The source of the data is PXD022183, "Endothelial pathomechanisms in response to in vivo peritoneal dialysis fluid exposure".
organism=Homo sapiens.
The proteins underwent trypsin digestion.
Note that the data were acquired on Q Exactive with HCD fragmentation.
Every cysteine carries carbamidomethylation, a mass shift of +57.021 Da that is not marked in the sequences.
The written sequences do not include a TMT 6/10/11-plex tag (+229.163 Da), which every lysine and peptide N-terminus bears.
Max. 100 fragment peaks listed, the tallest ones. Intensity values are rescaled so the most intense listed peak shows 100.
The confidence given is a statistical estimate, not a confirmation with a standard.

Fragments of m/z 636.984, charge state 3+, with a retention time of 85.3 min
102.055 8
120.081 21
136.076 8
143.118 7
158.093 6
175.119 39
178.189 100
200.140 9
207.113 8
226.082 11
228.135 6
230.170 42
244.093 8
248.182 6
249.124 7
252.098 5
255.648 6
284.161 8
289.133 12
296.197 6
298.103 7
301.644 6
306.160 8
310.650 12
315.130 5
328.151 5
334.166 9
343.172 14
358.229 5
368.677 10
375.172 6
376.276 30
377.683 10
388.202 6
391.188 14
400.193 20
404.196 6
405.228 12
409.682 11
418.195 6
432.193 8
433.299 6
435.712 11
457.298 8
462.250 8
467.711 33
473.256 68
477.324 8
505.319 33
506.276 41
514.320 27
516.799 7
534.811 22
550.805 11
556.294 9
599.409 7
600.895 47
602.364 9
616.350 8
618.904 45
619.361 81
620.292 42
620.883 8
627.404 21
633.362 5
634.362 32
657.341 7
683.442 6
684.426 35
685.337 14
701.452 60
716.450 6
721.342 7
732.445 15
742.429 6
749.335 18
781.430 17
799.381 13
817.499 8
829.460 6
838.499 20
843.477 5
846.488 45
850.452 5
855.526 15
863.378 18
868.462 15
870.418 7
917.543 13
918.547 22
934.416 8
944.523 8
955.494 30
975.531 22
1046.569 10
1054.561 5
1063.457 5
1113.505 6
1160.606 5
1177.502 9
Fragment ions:
* 619.361 = y5
* 473.256 = b3
* 846.488 = y7
* 230.170 = cleaved tag
* 620.292 = b4
* 506.276 = y4
* 175.119 = y1
* 975.531 = y8
* 749.335 = b5
* 863.378 = b6
* 732.445 = y6
* 685.337 = b5-CH4SO
* 799.381 = b6-CH4SO
* 289.133 = y2-NH3
* 405.228 = y3
* 1046.569 = y9
* 556.294 = b4-CH4SO
* 1177.502 = b9
* 306.160 = y2
* 934.416 = b7
* 102.055 = imm E
* 870.418 = b7-CH4SO
* 721.342 = a5
* 829.460 = y7-NH3
* 158.093 = y1-NH3
* 1113.505 = b9-CH4SO
* 388.202 = y3-NH3
* 358.229 = b2
* 1160.606 = y10
* 1063.457 = b8
* 315.130 = int ENA
Candidate sequences:
1. AGDM(ox)ENAENILTVMR, 0.99
Modified residues: oxidation on M4
Chemical formula: C75[13C]4H134N21[15N]O28S2
Monoisotopic mass: 1907.9284 Da
Cleavages seen: 13 of 14
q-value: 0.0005
Species: Homo sapiens
Observed mass: 1907.930 Da